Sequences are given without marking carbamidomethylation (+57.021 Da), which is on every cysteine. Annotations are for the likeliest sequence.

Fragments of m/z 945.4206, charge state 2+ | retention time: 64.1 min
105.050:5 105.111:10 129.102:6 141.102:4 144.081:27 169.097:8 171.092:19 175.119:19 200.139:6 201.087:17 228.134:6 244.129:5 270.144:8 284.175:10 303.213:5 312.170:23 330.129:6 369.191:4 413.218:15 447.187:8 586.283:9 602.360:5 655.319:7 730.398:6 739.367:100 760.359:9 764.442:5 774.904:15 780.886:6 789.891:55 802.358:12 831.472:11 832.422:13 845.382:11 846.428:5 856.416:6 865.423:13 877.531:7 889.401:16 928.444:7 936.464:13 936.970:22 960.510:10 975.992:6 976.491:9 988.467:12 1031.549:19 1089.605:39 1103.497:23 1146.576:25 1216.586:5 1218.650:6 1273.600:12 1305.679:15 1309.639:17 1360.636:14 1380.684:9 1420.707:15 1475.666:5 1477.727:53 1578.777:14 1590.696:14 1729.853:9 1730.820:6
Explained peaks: [(175.119, "y1"), (201.087, "b2"), (760.359, "y6"), (845.382, "y15^2+"), (889.401, "y7"), (988.467, "y8"), (1103.497, "y9"), (1216.586, "y10"), (1273.600, "y11"), (1360.636, "y12"), (1475.666, "y13"), (1590.696, "y14")]
Best candidate: EAVN(deam)DSGLDVENEDLNR (confidence 99%)
Molecular formula: C75H120N22O35
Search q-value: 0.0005
Order taken from the database: E1-A2, N12-N16

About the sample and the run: The peptides result from digestion with trypsin. Acquisition: HCD on Orbitrap Exploris 480.